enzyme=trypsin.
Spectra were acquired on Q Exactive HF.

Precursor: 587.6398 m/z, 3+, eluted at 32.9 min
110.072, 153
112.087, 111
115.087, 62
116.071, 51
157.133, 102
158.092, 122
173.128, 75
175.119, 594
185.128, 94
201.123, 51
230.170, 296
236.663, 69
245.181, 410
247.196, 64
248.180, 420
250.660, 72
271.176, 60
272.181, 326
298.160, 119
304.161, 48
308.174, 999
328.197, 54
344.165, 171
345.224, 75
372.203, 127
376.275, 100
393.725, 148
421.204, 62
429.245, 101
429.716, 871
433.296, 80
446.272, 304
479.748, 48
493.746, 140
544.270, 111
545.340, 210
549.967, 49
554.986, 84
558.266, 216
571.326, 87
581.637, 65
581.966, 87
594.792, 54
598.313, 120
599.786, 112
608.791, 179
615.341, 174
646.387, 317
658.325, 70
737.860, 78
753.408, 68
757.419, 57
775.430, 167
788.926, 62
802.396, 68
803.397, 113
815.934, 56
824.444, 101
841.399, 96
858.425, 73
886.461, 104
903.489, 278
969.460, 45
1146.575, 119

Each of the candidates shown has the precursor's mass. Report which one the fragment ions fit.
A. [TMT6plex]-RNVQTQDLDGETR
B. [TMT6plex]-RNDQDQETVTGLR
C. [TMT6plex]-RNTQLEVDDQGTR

Candidate B. Ion types: b and y; matched: 2 for A, 18 for B and 2 for C.

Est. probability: 0.99
Ion assignments: 112.087 immonium R-NH3, 158.092 y1-NH3, 173.128 int. TV-CO, 175.119 y1, 201.123 int. TV, 230.170 cleaved tag, 250.660 b2 2+, 271.176 y2-NH3, 308.174 b3 2+, 328.197 y3-NH3, 345.224 y3, 372.203 b4 2+, 421.204 b5-NH3 2+, 429.245 y4-NH3, 429.716 b5 2+, 446.272 y4, 493.746 b6 2+, 545.340 y5, 558.266 b7 2+, 581.637 prec-H2O 3+, 581.966 prec-NH3 3+, 598.313 b3-NH3, 599.786 b8-H2O 2+, 608.791 b8 2+, 615.341 b3, 646.387 y6, 658.325 b9 2+, 757.419 y7-H2O, 775.430 y7, 841.399 b5-NH3, 858.425 b5, 886.461 y8-NH3, 903.489 y8, 969.460 b6-NH3, 1146.575 y10